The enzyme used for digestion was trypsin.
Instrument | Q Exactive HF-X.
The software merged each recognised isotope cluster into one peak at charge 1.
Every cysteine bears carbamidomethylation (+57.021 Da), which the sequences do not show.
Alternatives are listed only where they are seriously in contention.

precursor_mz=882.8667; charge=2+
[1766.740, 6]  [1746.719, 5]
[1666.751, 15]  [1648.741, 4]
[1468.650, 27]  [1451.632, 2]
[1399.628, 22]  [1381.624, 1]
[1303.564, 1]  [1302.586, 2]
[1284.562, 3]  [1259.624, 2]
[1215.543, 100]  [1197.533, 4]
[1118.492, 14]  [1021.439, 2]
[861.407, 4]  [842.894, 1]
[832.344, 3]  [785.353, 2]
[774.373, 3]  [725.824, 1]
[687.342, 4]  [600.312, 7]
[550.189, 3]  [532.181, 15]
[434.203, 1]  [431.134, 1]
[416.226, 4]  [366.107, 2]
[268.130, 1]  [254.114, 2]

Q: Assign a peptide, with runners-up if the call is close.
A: TPS[Phospho]PSPPCSSSPSPSGR
P(correct): 0.98

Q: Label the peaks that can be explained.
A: b3-98 268.13 | b3 366.11 | y4 416.23 | b5-18 532.18 | b5 550.19 | y6 600.31 | y7 687.34 | y8 774.37 | y16(2+) 832.34 | y9 861.41 | y10 1021.44 | y11 1118.49 | y12-18 1197.53 | y12 1215.54 | y13-18 1284.56 | y13 1302.59 | y14-18 1381.62 | y14 1399.63 | y15-98 1468.65

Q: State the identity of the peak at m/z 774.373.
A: The m/z 774.373 peak is y8, meaning the last 8 residues (SSPSPSGR), charge 1+.

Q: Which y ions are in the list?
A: y4, y6, y7, y8, y9, y10, y11, y12, y13, y14 and y16.

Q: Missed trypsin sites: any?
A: Zero missed sites.

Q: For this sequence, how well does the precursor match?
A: Theoretical m/z 882.8666; mass error +0.2 ppm.